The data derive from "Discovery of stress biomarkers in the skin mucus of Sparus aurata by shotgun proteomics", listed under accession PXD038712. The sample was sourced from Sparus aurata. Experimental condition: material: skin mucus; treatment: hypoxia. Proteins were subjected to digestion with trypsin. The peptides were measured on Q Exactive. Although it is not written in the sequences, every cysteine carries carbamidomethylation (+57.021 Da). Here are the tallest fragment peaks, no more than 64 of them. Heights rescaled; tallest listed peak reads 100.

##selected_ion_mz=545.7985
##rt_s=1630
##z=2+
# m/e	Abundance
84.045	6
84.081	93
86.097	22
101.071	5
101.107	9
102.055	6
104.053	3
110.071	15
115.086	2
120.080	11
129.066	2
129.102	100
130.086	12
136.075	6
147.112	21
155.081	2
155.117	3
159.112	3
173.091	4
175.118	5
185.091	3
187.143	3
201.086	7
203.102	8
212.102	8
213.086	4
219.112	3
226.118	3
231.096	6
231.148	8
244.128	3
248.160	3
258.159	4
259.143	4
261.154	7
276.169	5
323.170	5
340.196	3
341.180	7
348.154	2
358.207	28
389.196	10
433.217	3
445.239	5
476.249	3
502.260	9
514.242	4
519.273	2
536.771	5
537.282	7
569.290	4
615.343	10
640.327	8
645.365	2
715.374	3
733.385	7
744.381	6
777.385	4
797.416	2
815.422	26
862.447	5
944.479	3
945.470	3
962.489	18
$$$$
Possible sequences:
#1 KFAELGSPNK [99%]
Molecular formula: C49H79N13O15; Matched intensity: 74%; Cleavages seen: 9 of 9; Protein match: Cytosolic non-specific dipeptidase (CNDP2, A0A671W6L7); Position in protein: 364-373; Protein's organism: Sparus aurata; Measured neutral mass: 1089.582 Da; Residues whose order the peaks leave open: none
Annotated peaks: 84.045 imm(E-18), 84.081 imm(K-17), 86.097 imm(L/I), 101.107 a1, 102.055 imm(E), 120.080 imm(F), 129.102 y1-18, 130.086 y1-17, 147.112 y1, 244.128 y2-17, 258.159 b2-18, 259.143 b2-17, 261.154 y2, 276.169 b2, 340.196 y3-18, 341.180 y3-17, 348.154 int FAE, 358.207 y3, 445.239 y4, 476.249 b4, 502.260 y5, 537.282 precursor-17^2, 615.343 y6, 715.374 b7-18, 733.385 b7, 744.381 y7, 797.416 y8-18, 815.422 y8, 944.479 b9, 945.470 y9-17, 962.489 y9